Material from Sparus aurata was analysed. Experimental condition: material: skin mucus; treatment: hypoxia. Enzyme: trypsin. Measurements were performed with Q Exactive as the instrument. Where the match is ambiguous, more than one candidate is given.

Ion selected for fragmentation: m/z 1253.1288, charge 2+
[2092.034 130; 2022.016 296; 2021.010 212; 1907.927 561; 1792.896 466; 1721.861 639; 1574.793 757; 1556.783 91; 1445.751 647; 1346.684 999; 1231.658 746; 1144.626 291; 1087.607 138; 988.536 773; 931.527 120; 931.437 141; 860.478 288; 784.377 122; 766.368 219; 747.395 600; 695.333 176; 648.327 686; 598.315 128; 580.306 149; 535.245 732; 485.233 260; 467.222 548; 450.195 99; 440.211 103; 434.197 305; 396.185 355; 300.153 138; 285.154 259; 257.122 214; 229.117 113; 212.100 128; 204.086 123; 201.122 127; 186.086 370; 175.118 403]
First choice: EVGQALDAFEVDSGVGAIVITGSDR
Reliability: 0.99
Modified residues: none; Monoisotopic mass: 2504.2395 Da; Explained intensity: 95%; Bond coverage: 19 of 24; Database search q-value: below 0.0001; Measured neutral mass: 2504.243 Da; Order taken from the database: E1-V2, G3-Q4, G16-A17, G22-D24
Labelled peaks: y1+ at 175.118, int(GQ) at 186.086, a2+ at 201.122, b2+ at 229.117, int(GQA) at 257.122, int(VGQ) at 285.154, int(ALD) at 300.153, b4-H2O+ at 396.185, y4+ at 434.197, b5-H2O+ at 467.222, b5+ at 485.233, y5+ at 535.245, b6-H2O+ at 580.306, b6+ at 598.315, y6+ at 648.327, b7-H2O+ at 695.333, y7+ at 747.395, b8-H2O+ at 766.368, b8+ at 784.377, y8+ at 860.478, y10+ at 988.536, y11+ at 1087.607, y12+ at 1144.626, y13+ at 1231.658, y14+ at 1346.684, y15+ at 1445.751, y16-H2O+ at 1556.783, y16+ at 1574.793, y17+ at 1721.861, y18+ at 1792.896, y19+ at 1907.927, y20+ at 2021.010, y20+ M+1 at 2022.016, y21+ at 2092.034